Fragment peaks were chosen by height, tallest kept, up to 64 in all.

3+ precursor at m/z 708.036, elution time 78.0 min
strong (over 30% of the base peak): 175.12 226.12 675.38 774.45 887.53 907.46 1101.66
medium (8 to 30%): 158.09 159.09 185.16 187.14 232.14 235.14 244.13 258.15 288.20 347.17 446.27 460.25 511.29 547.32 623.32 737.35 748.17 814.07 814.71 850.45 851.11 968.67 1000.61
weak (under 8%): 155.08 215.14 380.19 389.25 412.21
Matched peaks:
175.12,y1
347.17,y3
460.25,y4
623.32,y5
737.35,y6
850.45,y7
907.46,y8
158.09,y1-NH3
258.15,int(ISG)
Hits:
1) FLHSISGTSATIGLNYLGDR (confidence 90%)
Chemical formula: C94H148N26O30; Matched intensity: 32%; Backbone bonds with an ion: 7 of 19; Protein match: Diguanylate cyclase domain protein (BG04_3227, A0A0B6AT59); Location: 34-53; Species: Priestia megaterium; Neutral mass: 2121.086 Da; Residues whose order the peaks leave open: F1-I12, G18-D19
Probable second peptide in the scan: GSVATLLVQTGTLR [z=2] - b3 244.13, y2 288.20, y3 389.25, y4 446.27, y5 547.32, y6 675.38, y7 774.45, y8 887.53, y9 1000.61, y10 1101.66

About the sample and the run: Origin (species): Priestia megaterium NBRC 15308 = ATCC 14581. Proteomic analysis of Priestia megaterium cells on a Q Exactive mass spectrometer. Recorded for this sample: strain: NBRC 15308 (ATCC 14581). Digestion of the proteins employed trypsin. Acquired on Q Exactive.